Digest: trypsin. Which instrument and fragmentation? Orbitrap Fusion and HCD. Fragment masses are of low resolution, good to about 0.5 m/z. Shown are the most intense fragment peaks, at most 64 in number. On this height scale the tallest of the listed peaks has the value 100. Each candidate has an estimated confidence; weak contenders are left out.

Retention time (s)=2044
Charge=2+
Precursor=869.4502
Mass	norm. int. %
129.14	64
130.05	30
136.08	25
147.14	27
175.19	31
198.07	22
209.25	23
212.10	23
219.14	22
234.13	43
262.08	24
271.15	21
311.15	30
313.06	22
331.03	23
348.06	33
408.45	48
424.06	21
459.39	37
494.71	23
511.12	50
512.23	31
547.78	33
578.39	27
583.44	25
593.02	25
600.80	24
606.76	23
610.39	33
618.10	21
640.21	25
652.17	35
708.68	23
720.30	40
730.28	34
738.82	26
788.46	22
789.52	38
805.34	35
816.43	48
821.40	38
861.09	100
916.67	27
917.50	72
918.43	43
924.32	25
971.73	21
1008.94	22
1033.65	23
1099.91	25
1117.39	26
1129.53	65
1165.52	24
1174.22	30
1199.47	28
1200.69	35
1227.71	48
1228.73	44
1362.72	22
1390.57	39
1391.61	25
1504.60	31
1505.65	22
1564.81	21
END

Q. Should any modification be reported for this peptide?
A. No, nothing to report.

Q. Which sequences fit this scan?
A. RGFQEVVTPNVYNSK
How sure: confident

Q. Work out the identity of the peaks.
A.
129.14	a1+
136.08	immonium Y
147.14	y1+
234.13	y2+
331.03	y3-NH3+
348.06	y3+
459.39	b8++
511.12	y4+
610.39	y5+
618.10	b5+
788.46	a7+
816.43	b7+
821.40	y7+
917.50	b8+
918.43	b8+ isotope
1227.71	b11+
1228.73	b11+ isotope
1362.72	a12+
1390.57	b12+
1391.61	b12+ isotope
1504.60	b13+
1505.65	b13+ isotope
1564.81	y14-NH3+